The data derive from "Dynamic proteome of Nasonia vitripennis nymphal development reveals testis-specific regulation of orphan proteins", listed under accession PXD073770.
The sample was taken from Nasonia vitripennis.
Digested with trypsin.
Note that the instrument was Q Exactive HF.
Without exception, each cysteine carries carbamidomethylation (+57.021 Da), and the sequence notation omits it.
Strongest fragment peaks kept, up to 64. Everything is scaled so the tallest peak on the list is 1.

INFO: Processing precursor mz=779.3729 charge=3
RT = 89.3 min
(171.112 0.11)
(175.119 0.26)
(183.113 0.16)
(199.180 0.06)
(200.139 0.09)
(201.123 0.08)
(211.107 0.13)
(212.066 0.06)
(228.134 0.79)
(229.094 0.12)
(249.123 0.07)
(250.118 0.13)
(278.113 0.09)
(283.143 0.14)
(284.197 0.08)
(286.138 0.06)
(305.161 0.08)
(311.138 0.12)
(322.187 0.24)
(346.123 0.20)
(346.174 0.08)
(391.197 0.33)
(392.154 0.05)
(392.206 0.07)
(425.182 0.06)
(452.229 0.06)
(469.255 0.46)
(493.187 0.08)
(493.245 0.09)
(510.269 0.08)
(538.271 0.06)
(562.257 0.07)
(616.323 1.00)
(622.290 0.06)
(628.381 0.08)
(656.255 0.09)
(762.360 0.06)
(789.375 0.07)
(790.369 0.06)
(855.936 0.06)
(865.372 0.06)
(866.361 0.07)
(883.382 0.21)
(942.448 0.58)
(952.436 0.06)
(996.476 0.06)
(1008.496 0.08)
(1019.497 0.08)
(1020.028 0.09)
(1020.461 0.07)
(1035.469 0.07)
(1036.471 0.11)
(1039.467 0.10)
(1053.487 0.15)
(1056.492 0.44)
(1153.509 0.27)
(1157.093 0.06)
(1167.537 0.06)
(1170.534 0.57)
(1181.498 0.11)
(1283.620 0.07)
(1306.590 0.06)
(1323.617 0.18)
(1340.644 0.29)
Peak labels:
175.119,y1 +R
322.187,y2 +F
469.255,y3 +F
616.323,y4 +F
942.448,y6 +YY
1056.492,y7 +N
1170.534,y8 +N
1283.620,y9 +L
1340.644,y10 +G
228.134,b2 +LN
391.197,b3 +Y
883.382,b7
1053.487,b9 +IG
305.161,y2-NH3
452.229,y3-NH3
762.360,y5-NH3
1039.467,y7-NH3
1153.509,y8-NH3
1323.617,y10-NH3
211.107,b2-NH3
622.290,b5-NH3
865.372,b7-H2O
866.361,b7-NH3
1035.469,b9-H2O
200.139,a2
171.112,IG internal
229.094,NN internal
249.123,FT internal
250.118,NY-CO internal
278.113,NY internal
283.143,YF-CO internal
284.197,IGL internal
286.138,DIG internal
311.138,YF internal
346.123,TED internal
392.154,NNY internal
425.182,NYF internal
Top hit: LNYFTEDIGLNNYYFFFR
ID confidence: very strong
Formula: C114H150N24O30 | Monoisotopic mass: 2335.0950 Da | Error: +0.8 ppm | Share of listed intensity explained: 79% | Cleavages seen: 12 of 17 | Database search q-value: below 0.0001 | Species: Nasonia vitripennis | Order not fixed by the main ion series: L1-N2, F4-D7